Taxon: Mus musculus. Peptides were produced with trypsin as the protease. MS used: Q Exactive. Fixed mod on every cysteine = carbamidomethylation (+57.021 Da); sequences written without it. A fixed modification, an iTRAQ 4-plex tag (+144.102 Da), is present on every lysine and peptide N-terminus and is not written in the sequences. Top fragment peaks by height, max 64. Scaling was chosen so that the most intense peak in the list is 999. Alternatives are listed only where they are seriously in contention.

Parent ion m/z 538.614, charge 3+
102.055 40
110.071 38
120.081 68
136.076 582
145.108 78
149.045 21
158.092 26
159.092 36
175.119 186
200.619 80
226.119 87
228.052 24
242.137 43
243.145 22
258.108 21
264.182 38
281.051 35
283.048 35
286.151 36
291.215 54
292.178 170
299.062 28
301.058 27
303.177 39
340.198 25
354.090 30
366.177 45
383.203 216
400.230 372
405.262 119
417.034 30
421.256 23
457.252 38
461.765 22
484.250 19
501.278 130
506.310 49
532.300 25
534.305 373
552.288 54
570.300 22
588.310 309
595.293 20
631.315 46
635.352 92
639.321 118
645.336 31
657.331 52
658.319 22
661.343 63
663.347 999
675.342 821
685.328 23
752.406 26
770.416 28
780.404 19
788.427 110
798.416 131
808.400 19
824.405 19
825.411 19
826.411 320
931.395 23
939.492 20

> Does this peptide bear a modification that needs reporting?
No, there is none to report.

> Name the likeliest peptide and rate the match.
FLEEYLSSTPQR
Reliability: 99%

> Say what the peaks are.
175.119 (y1); 303.177 (y2); 400.230 (y3); 200.619 (y3^2); 501.278 (y4); 588.310 (y5); 675.342 (y6); 788.427 (y7); 292.178 (b1); 405.262 (b2); 534.305 (b3); 663.347 (b4); 826.411 (b5); 939.492 (b6); 158.092 (y1-NH3); 286.151 (y2-NH3); 383.203 (y3-NH3); 484.250 (y4-NH3); 242.137 (y4-H2O^2); 570.300 (y5-H2O); 657.331 (y6-H2O); 658.319 (y6-NH3); 770.416 (y7-H2O); 645.336 (b4-H2O); 808.400 (b5-H2O); 264.182 (a1); 506.310 (a3); 635.352 (a4); 798.416 (a5); 226.119 (PQ internal); 102.055 (immonium E); 120.081 (immonium F); 136.076 (immonium Y); 145.108 (cleaved tag)

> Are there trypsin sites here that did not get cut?
It has none.